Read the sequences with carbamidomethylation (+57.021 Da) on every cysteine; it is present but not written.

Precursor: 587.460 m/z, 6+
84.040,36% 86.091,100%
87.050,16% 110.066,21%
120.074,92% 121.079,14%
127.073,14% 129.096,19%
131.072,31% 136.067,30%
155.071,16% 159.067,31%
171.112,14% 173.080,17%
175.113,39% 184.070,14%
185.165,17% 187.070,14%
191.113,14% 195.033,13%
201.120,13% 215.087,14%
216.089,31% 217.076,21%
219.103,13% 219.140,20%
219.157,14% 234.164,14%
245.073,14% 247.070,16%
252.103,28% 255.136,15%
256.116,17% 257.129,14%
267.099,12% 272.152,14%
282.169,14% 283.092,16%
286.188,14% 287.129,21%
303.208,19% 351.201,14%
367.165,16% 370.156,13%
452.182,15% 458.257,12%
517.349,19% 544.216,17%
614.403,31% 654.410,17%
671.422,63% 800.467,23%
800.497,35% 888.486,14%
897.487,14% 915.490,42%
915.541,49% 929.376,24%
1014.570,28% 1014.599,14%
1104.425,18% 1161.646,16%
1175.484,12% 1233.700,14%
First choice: SAIANAEHNYEM(ox)DANNLVVSQAFVDEGPTLKR 90%
Elemental formula: C150H235N43O53S
Calculated mass: 3518.6736 Da
Intensity explained: 24%
Bonds covered: 8 of 31
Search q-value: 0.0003
Source protein: Large ribosomal subunit protein uL22 (rplV, A0AAX3RSH9)
Residues: 53-84
Order taken from the database: S1-A22, T29-L30, K31-R32
Marked peaks:
303.208: y2
517.349: y4
614.403: y5
671.422: y6
800.467: y7
915.490: y8
458.257: y8++
1014.570: y9
1161.646: y10
286.188: y2-NH3
654.410: y6-NH3
897.487: y8-H2O
929.376: b17-NH3++
544.216: int. EHNY

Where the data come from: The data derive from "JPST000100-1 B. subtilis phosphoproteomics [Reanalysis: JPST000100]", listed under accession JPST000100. The specimen is from Bacillus subtilis. Sample conditions: extract: phosphopeptide enrichment. The enzyme used for digestion was trypsin. The mass spectrometer used for acquisition was TripleTOF 5600.